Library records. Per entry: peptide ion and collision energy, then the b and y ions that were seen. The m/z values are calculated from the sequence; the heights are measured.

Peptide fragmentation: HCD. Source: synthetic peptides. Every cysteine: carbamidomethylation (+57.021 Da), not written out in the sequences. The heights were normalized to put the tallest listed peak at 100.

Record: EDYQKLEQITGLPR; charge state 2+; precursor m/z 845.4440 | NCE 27
175.12	4	y1
245.08	13	b2
272.17	47	y2
385.26	6	y3
408.14	12	b3
442.28	23	y4
536.20	17	b4
543.32	40	y5
577.85	30	y10^2+
641.88	14	y11^2+
656.41	22	y6
664.29	9	b5
723.41	65	y12^2+
777.38	23	b6
780.92	14	y13^2+
784.47	39	y7
906.42	13	b7
913.51	80	y8
1026.59	100	y9
1034.48	6	b8
1147.56	7	b9
1154.69	48	y10
1248.61	4	b10
1282.75	6	y11
1305.63	2	b11
1418.72	8	b12

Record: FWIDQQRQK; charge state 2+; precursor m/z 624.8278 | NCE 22
147.11	14	y1
275.17	9	y2
334.15	100	b2
431.27	8	y3
447.24	13	b3
458.25	54	y7^2+
551.29	38	y8^2+
559.33	10	y4
562.27	44	b4
687.39	60	y5
802.42	47	y6
818.38	7	b6
915.50	71	y7
974.48	10	b7
1102.54	14	b8

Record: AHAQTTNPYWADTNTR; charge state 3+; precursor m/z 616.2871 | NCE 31
175.12	4	y1
209.10	11	b2
280.14	3	b3
362.67	9	b7^2+
408.20	7	b4
411.20	11	b8^2+
432.20	2	y7^2+
491.26	28	y4
509.25	8	b5
562.26	13	y9^2+
606.28	36	y5
610.29	18	b6
677.32	82	y6
724.34	94	b7
863.40	100	y7
984.45	20	b9
1026.46	8	y8
1123.52	7	y9

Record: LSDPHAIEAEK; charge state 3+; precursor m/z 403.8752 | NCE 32
147.11	39	y1
201.12	9	b2
275.63	1	b5^2+
276.16	10	y2
316.15	2	b3
347.19	20	y3
399.21	85	y7^2+
447.74	100	y8^2+
476.24	13	y4
505.25	3	y9^2+
532.26	1	b10^2+
548.77	10	y10^2+
550.26	2	b5
589.32	22	y5
621.30	5	b6
660.36	68	y6
797.42	25	y7
894.47	9	y8

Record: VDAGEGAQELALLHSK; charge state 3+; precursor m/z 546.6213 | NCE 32
147.11	10	y1
215.10	100	b2
234.14	33	y2
286.14	11	b3
299.19	2	y5^2+
334.71	3	y6^2+
343.16	3	b4
371.20	66	y3
391.25	4	y7^2+
455.77	1	y8^2+
472.20	5	b5
484.29	45	y4
519.80	5	y9^2+
529.23	6	b6
555.32	7	y10^2+
583.83	25	y11^2+
597.37	42	y5
600.26	7	b7
648.35	11	y12^2+
668.41	74	y6
676.86	32	y13^2+
712.38	38	y14^2+
728.32	6	b8
769.89	29	y15^2+
781.49	42	y7
857.36	9	b9
910.54	40	y8
970.45	1	b10
1038.59	24	y9
1041.48	1	b11
1109.63	7	y10
1166.65	19	y11
1295.70	2	y12
1352.72	2	y13

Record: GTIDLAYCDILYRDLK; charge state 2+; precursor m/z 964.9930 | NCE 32
147.11	19	y1
159.08	26	b2
260.20	39	y2
272.16	12	b3
375.22	8	y3
387.19	75	b4
500.27	17	b5
531.32	24	y4
571.31	14	b6
598.31	3	y9^2+
679.84	10	y10^2+
694.39	36	y5
715.36	13	y11^2+
734.37	4	b7
771.90	20	y12^2+
807.47	34	y6
829.42	9	y13^2+
835.40	1	b14^2+
885.96	8	y14^2+
920.56	45	y7
1009.43	3	b9
1035.58	30	y8
1122.51	1	b10
1195.61	74	y9
1358.68	100	y10
1398.66	3	b12
1429.71	80	y11
1542.80	17	y12
1554.76	3	b13
1657.83	18	y13
1669.79	15	b14
1770.91	2	y14
1782.87	2	b15

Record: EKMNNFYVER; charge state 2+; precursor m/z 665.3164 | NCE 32
175.12	35	y1
258.14	11	b2
304.16	24	y2
389.19	24	b3
403.23	28	y3
503.23	3	b4
536.75	1	y8^2+
566.29	53	y4
600.80	28	y9^2+
617.27	2	b5
713.36	39	y5
764.34	1	b6
827.40	37	y6
927.40	1	b7
941.45	70	y7
1026.47	2	b8
1072.49	100	y8
1155.51	1	b9